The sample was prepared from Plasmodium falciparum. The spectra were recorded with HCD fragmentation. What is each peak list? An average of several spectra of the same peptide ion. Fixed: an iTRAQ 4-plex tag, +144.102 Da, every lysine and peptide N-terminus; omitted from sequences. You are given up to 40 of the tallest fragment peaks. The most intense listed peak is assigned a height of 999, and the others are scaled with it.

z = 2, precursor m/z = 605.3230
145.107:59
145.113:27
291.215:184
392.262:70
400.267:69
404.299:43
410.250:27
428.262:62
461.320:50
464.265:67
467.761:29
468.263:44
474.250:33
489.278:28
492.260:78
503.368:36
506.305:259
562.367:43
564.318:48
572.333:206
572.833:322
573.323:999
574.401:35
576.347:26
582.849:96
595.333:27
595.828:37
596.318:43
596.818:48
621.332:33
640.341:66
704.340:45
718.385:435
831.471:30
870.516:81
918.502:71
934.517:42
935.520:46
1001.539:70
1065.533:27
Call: M[Oxidation]SLPDNTK
Assignment confidence: 99%
Mods: oxidation on M1 | Elemental formula: C45[13C]6H88N12[15N]2O17S | Theoretical neutral mass: 1208.6315 Da | Explained intensity: 65% | Bonds covered: 7 of 7
What each peak is:
mz,ion
145.11,intact tag
291.22,y1+
392.26,y2+
428.26,b3-CH4SO+
464.27,a3+
474.25,b3-H2O+
489.28,y3-NH3+
492.26,b3+
506.31,y3+
573.32,p-CH4SO++
596.32,p-H2O++
596.82,p-H2O++ isotope
621.33,y4+
640.34,b5-CH4SO+
704.34,b5+
718.39,y5+
831.47,y6+
918.50,y7+